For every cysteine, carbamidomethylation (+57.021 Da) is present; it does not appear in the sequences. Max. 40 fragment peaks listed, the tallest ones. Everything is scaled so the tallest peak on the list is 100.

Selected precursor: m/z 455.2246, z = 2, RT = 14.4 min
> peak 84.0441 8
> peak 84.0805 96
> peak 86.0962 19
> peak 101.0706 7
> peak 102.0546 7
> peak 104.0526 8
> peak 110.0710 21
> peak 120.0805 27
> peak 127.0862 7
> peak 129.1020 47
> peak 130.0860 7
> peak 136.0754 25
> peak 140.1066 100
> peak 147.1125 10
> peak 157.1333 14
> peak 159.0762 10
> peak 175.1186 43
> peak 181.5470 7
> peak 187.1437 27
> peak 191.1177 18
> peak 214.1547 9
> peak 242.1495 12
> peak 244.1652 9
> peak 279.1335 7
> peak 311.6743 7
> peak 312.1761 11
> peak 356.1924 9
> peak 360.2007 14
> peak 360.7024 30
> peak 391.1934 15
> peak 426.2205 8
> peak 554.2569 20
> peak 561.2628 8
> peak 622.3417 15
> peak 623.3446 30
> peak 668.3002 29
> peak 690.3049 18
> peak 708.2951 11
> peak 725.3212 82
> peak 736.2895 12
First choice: K(prop)GNYSER (leaning); or (prop)-KGNYSER (doubtful)
Too few site-determining ions to place the modification firmly.
Precursor neutral mass: 908.435 Da
Explained peaks (top candidate): 84.04 = immonium E-18 | 102.05 = immonium E | 136.08 = immonium Y | 157.13 = a1 | 175.12 = y1 | 214.15 = a2 | 242.15 = b2 | 356.19 = b3 | 391.19 = y3 | 554.26 = y4 | 668.30 = y5 | 708.30 = y6-17 | 725.32 = y6

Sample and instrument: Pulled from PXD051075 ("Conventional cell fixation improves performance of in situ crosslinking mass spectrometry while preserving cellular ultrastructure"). The study covers Escherichia coli and Homo sapiens. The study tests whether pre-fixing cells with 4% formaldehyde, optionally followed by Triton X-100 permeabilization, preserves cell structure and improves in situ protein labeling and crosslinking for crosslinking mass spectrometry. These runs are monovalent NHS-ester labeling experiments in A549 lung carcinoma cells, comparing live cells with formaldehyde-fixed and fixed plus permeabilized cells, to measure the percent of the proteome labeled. Sample conditions: strain: A549; material: cells; treatment: 4% formaldehyde fixation; dose: 1 mM labeling reagent; time: 30 min labeling; medium: Ham's F-12K with 10% FBS. Proteins were subjected to digestion with trypsin. Instrument used: Orbitrap Eclipse. Fragmentation used: HCD.